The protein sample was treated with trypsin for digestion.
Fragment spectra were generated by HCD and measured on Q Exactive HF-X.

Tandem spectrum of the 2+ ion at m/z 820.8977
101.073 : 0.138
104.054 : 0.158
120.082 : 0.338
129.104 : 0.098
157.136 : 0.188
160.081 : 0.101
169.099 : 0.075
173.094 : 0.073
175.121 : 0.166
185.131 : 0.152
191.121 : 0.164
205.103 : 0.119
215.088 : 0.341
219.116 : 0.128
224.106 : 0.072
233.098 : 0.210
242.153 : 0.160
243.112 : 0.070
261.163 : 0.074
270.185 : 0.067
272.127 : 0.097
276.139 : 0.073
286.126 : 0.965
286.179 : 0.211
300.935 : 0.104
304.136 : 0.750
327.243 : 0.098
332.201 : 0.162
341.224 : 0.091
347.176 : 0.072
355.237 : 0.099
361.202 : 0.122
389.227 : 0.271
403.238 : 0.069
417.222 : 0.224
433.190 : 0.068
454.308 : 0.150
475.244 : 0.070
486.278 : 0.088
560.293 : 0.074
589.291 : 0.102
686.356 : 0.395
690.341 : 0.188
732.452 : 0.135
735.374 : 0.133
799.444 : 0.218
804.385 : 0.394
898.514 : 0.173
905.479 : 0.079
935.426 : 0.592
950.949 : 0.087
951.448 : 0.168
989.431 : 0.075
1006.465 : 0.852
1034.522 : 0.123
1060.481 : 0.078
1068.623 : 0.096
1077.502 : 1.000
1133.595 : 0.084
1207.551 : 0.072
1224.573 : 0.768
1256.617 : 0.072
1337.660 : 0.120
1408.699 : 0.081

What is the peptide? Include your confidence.
MTALFAAMNTNNWR [almost certain]

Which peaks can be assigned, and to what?
104.054 = Imm-M, 120.082 = Imm-F, 157.136 = int. AL-CO, 173.094 = int. TA, 175.121 = y1, 185.131 = int. AL, 205.103 = a2, 215.088 = b2-H2O, 233.098 = b2, 261.163 = int. LF, 276.139 = a3, 286.126 = b3-H2O, 286.179 = int. TAL, 304.136 = b3, 332.201 = int. ALF, 361.202 = y2, 389.227 = a4, 403.238 = int. ALFA, 417.222 = b4, 475.244 = y3, 589.291 = y4, 690.341 = y5, 804.385 = y6, 935.426 = y7, 951.448 = b9, 989.431 = y8-NH3, 1006.465 = y8, 1060.481 = y9-NH3, 1077.502 = y9, 1207.551 = y10-NH3, 1224.573 = y10, 1337.660 = y11, 1408.699 = y12
Probably co-isolated: AFQNVASFDDTMVEAVSDETRK/3 at m/z 820.73, with 219.116 = b2, 347.176 = b3, 560.293 = b5, 735.374 = y6, 905.479 = y8, 1034.522 = y9, 1133.595 = y10